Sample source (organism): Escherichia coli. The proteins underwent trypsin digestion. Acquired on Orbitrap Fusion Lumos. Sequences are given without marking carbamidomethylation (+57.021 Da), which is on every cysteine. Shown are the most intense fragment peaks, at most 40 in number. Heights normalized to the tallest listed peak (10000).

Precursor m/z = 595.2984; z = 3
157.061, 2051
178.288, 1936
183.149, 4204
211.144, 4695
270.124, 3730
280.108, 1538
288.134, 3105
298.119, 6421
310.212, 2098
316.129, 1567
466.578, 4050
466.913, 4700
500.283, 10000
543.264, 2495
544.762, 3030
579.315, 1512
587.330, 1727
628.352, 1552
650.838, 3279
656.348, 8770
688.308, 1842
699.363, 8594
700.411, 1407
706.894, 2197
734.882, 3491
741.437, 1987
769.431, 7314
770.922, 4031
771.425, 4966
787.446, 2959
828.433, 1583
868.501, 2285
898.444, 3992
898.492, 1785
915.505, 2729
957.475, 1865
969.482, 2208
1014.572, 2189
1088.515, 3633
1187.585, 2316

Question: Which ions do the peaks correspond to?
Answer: y4 (500.283) | y7 +GRD (828.433) | y8 +E (957.475) | y9 +M (1088.515) | y9(2+) (544.762) | y10 +V (1187.585) | y11(2+) +L (650.838) | y12(2+) +P (699.363) | y12(3+) (466.578) | y13(2+) +A (734.882) | b2 +EW (316.129) | b2-H2O (298.119) | a2 (288.134) | internal PLV (310.212) | y12(3+) 13C (466.913)

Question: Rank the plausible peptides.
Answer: EWAPLVMEGRDPQQK
Probability: 0.99